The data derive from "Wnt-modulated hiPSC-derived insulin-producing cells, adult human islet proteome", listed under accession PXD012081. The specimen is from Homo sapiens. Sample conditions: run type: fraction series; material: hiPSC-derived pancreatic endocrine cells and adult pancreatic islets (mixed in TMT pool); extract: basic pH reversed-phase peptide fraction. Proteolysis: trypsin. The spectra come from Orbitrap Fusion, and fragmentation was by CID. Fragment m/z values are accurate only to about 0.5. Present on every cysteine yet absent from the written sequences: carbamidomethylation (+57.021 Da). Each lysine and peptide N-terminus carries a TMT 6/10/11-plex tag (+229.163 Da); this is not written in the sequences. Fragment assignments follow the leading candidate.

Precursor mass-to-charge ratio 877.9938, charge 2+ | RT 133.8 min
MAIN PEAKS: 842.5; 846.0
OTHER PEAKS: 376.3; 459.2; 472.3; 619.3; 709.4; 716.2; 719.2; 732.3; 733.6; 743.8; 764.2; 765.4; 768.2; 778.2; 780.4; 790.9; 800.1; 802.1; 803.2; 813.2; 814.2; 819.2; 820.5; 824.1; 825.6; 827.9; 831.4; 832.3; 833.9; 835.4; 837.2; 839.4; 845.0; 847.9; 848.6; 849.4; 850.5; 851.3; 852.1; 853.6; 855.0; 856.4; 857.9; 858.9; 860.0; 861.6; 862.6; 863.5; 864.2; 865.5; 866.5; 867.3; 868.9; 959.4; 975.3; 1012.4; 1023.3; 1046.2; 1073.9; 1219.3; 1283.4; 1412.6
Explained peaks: y_1 376.3, b_2 472.3, b_3 619.3, b_4 732.3, y_5 780.4, precursor-H2O²⁺ 868.9, b_6 975.3
Rank 1: IEFLNEASVM[Oxidation]K
Estimated confidence: strong, 90%
Modified residues: oxidation on M10
Formula: C73[13C]8H133N15[15N]2O23S
Precursor error: +2.3 ppm
Explained intensity: 6%
Cleavages seen: 5 of 10
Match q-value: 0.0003
Precursor neutral mass: 1753.973 Da
Stretches of unproven order: I1-E2, N5-E6, A7-M10